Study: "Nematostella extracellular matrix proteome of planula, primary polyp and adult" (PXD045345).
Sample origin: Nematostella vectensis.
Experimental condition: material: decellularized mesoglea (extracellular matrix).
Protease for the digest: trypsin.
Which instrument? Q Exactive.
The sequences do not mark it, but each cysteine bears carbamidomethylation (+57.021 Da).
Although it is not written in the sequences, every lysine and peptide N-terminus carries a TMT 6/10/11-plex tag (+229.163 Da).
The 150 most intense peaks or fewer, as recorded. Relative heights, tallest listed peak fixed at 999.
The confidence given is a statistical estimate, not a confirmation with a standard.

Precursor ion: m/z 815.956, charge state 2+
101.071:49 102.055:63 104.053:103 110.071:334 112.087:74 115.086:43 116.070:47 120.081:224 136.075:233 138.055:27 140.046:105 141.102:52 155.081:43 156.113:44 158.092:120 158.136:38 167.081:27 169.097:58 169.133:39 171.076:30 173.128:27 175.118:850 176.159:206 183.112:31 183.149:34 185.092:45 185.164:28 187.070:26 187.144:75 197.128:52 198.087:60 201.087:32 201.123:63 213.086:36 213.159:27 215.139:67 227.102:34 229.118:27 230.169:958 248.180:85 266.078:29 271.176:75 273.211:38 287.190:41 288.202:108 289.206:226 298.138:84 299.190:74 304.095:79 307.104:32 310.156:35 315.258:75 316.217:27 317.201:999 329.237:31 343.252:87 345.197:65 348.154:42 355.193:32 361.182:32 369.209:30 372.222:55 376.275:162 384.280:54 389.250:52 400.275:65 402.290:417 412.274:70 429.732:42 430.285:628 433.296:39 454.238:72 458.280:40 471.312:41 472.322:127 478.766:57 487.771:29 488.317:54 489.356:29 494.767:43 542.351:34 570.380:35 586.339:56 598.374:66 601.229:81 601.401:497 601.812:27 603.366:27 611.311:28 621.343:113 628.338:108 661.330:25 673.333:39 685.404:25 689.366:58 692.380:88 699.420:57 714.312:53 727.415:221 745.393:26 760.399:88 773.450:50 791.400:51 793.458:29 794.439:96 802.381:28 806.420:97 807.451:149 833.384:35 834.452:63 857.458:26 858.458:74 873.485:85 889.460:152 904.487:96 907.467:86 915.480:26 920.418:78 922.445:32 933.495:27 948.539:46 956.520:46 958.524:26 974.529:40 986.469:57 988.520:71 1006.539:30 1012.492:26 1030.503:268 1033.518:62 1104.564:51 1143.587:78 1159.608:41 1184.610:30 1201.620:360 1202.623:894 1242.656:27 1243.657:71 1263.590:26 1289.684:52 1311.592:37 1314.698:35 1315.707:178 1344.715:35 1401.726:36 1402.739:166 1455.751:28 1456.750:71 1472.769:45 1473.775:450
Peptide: SLPAEMGDLVTLR [0.99]
Chemical formula: C68[13C]4H124N17[15N]O22S; Bonds covered: 12 of 12; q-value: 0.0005; Organism: Nematostella vectensis; Precursor neutral mass: 1629.897 Da
Ion assignments: 175.118: y1+ | 288.202: y2+ | 389.250: y3+ | 488.317: y4+ | 601.401: y5+ | 773.450: y7+ | 904.487: y8+ | 1104.564: y10+ | 1201.620: y11+ | 1314.698: y12+ | 317.201: b1+ | 430.285: b2+ | 598.374: b4+ | 727.415: b5+ | 858.458: b6+ | 915.480: b7+ | 1030.503: b8+ | 1143.587: b9+ | 1242.656: b10+ | 158.092: y1-NH3+ | 271.176: y2-NH3+ | 372.222: y3-NH3+ | 412.274: b2-H2O+ | 1012.492: b8-H2O+ | 289.206: a1+ | 402.290: a2+ | 570.380: a4+ | 699.420: a5+ | 141.102: int PA-CO | 169.097: int PA | 173.128: int VT-CO | 183.112: int VT-H2O | 185.164: int LV-CO | 187.144: int TL-CO | 197.128: int TL-H2O | 201.087: int AE | 201.123: int VT | 213.159: int LV | 215.139: int TL | 229.118: int DL | 298.138: int PAE | 304.095: int MGD | 601.229: int PAEMGD | 102.055: imm E | 104.053: imm M | 112.087: imm R-NH3 | 230.169: intact tag